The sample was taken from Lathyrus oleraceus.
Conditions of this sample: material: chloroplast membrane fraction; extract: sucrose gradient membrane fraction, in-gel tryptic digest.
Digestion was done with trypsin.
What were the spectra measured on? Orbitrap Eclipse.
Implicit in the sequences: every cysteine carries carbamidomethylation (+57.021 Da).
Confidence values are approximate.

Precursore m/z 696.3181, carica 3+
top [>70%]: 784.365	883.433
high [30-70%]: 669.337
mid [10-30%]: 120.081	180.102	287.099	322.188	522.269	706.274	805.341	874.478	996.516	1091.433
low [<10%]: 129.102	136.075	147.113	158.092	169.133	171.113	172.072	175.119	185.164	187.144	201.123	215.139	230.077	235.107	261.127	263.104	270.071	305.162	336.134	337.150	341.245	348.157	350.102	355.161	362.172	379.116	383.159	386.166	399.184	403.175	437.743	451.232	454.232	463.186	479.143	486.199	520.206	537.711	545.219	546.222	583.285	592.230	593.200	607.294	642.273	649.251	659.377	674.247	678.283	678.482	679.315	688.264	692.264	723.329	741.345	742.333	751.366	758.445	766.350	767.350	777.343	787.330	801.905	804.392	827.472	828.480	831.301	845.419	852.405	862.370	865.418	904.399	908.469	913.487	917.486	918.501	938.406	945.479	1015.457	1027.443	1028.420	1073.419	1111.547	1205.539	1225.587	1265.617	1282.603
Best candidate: IM(+15.99)SDEGGVGNDLVDFAEFR - confident, 99%
PTMs: oxidation on M2; Chemical formula: C89H135N23O33S; Calculated mass: 2085.9313 Da; Explained intensity: 68%; Bond coverage: 17 of 18; Protein: Proteasome subunit alpha type-3 (KIW84_011480, A0A9D5BF16); Protein positions: 102-120; Protein's organism: Pisum sativum; Measured neutral mass: 2085.932 Da; Order taken from the database: I1-M2
Fragment ions: 784.37 = y6+, 883.43 = y7+, 669.34 = y5+, 1091.43 = b11+, 706.27 = b7+, 322.19 = y2+, 805.34 = b8+, 996.52 = y8+, 522.27 = y4+, 287.10 = int(GND), 120.08 = immonium F, 175.12 = y1+, 688.26 = b7-H2O+, 261.13 = b2+, 1111.55 = y9+, 451.23 = y3+, 787.33 = b8-H2O+, 592.23 = b5+, 1282.60 = y11+, 777.34 = a8+, 463.19 = b4+, 362.17 = int(VDF), 741.35 = b8-CH4SO+, 862.37 = b9+, 1225.59 = y10+, 172.07 = int(GN), 305.16 = y2-NH3+, 1073.42 = b11-H2O+, 350.10 = int(M(+15.99)SD), 230.08 = int(ND), 158.09 = y1-NH3+, 649.25 = b6+, 479.14 = int(M(+15.99)SDE), 348.16 = b3+, 865.42 = y7-H2O+, 235.11 = int(DF-CO), 386.17 = int(VGND), 766.35 = y6-H2O+, 642.27 = b7-CH4SO+, 263.10 = int(DF)